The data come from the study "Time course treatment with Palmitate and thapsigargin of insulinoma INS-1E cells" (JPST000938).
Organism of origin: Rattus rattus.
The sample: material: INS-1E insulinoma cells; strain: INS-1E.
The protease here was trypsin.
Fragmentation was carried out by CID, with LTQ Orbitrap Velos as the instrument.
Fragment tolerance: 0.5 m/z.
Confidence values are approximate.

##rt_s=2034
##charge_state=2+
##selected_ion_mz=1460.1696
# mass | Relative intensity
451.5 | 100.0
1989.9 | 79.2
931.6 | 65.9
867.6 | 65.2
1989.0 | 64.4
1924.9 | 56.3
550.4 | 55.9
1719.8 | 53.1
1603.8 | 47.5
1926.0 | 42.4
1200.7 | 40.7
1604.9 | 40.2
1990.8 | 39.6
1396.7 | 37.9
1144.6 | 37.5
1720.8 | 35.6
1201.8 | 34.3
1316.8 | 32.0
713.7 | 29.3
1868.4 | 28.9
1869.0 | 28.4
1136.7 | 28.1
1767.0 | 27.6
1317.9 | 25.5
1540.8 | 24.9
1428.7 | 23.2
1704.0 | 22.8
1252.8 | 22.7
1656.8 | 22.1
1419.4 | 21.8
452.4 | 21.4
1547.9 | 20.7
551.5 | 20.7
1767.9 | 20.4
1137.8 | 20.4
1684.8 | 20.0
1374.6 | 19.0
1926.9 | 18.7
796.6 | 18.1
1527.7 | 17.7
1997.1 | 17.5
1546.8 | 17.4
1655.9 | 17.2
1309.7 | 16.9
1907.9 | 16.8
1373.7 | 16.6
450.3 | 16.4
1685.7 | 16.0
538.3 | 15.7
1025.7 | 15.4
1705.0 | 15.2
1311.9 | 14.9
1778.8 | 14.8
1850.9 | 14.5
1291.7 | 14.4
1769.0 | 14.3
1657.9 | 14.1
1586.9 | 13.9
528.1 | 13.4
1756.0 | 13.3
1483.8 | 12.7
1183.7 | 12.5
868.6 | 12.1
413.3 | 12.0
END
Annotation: y1 +K(+304.21) = 451.5, y2 +V = 550.4, y3 +Y = 713.7, y5 +AM(+15.99) = 931.6, y8 +GPD = 1200.7, y11 +GC(+57.02)E = 1546.8, y12 +G = 1603.8, y13 +Y = 1767.0, b8 = 1316.8, b9 +G = 1373.7, b12 +GC(+57.02)E = 1719.8, b15 +GPD = 1989.0, y8-NH3 = 1183.7, y9-H2O = 1311.9, y12-NH3 = 1586.9, y14-NH3 = 1850.9, b7-NH3 = 1136.7, y1 isotope = 452.4, y2 isotope = 551.5, b7-NH3 isotope = 1137.8, y8 isotope = 1201.8, b8 isotope = 1317.9, y11 isotope = 1547.9, y12 isotope = 1604.9, b12 isotope = 1720.8, y13 isotope = 1767.9, b15 isotope = 1989.9
Putative peptide: (+42.01)-M(+15.99)DGEEK(+304.21)TYGGC(+57.02)EGPDAM(+15.99)YVK(+304.21)
Confidence in the match: fairly confident, 90%
Mods: acetylation on the N-terminus, oxidation on M1, an iTRAQ 8-plex tag on K6, carbamidomethylation on C11, oxidation on M17 and an iTRAQ 8-plex tag on K20 | Molecular formula: C109[13C]14H191N29[15N]2O44S3 | Calculated mass: 2918.3234 Da | Precursor error: +0.4 ppm | Bonds covered: 8 of 19 | Neutral mass: 2918.325 Da